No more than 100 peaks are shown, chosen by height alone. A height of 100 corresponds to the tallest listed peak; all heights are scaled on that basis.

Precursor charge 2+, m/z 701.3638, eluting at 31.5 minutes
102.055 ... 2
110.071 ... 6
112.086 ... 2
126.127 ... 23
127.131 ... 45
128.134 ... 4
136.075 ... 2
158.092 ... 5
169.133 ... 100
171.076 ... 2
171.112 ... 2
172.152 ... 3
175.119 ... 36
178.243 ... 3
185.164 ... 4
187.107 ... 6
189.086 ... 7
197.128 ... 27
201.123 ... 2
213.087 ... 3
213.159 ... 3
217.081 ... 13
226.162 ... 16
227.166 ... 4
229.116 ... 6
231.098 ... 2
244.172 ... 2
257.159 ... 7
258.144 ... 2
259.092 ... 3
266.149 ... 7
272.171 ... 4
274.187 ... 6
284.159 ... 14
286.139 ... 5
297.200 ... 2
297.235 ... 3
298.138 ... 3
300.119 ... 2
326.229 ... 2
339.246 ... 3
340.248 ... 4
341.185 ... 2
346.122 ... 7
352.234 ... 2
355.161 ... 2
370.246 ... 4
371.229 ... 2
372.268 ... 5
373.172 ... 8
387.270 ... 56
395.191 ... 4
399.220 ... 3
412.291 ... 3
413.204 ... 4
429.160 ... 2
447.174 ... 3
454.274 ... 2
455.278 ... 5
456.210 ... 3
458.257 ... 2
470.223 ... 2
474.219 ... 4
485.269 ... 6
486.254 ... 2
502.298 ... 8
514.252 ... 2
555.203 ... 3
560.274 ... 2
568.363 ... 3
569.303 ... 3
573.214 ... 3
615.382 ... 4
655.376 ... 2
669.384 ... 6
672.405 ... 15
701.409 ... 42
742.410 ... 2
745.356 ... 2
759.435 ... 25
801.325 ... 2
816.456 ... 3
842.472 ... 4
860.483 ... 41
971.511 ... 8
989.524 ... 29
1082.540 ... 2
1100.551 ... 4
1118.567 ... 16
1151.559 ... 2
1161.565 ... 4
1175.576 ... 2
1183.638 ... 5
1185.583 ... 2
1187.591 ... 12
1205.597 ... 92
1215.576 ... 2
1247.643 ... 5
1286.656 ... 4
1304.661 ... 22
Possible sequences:
1. PVSEETSGIDLVR, very strong, 99%
PTMs: none
Formula: C59H100N16O23
Mass error: -1.2 ppm
Explained intensity: 71%
Bond coverage: 12 of 12
From protein: Biotin-dependent acyl-coenzyme A carboxylase alpha3 subunit (KCV87_23990, A0AA45L456)
Precursor neutral mass: 1400.713 Da
Specificity: one end was not made by the enzyme
Stretches of unproven order: none
Ion assignments:
175.119 y(1)
274.187 y(2)
387.270 y(3)
502.298 y(4)
615.382 y(5)
672.405 y(6)
759.435 y(7)
860.483 y(8)
989.524 y(9)
1118.567 y(10)
1205.597 y(11)
1304.661 y(12)
197.128 b(2)
284.159 b(3)
413.204 b(4)
158.092 y(1)-NH3
257.159 y(2)-NH3
370.246 y(3)-NH3
485.269 y(4)-NH3
655.376 y(6)-NH3
742.410 y(7)-NH3
842.472 y(8)-H2O
971.511 y(9)-H2O
1100.551 y(10)-H2O
1187.591 y(11)-H2O
1286.656 y(12)-H2O
266.149 b(3)-H2O
395.191 b(4)-H2O
169.133 a(2)
171.076 internal-TS-H2O
171.112 internal-GI
185.164 internal-LV-CO
187.107 internal-VS
189.086 internal-TS
201.123 internal-ID-CO
213.087 internal-ET-H2O
213.159 internal-LV
217.081 internal-SE
229.116 internal-ID
231.098 internal-ET
258.144 internal-SGI
259.092 internal-EE
286.139 internal-GID
346.122 internal-SEE
373.172 internal-SGID
447.174 internal-SEET
102.055 immonium E
112.086 immonium R-NH3

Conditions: The sample analysed here came from Actinosynnema pretiosum. The study asks which proteins of the ansamitocin P-3 (AP-3) producer Actinosynnema pretiosum bind its own product. Cell lysates were photo-crosslinked with an AP-3-derived diazirine-alkyne probe (QG-YNE) or a control probe lacking AP-3 (dead-YNE), enriched on streptavidin, and compared by TMT 2-plex in three assays with different UV exposure times. The sample: strain: ATCC 31280; material: mycelium cell lysate; genotype: wild type; extract: photoaffinity probe pull-down, streptavidin enrichment; tmt mix: dead-YNE control probe (126) and QG-YNE AP-3 probe (127). Enzyme: trypsin. These are HCD spectra acquired on Orbitrap Fusion Lumos.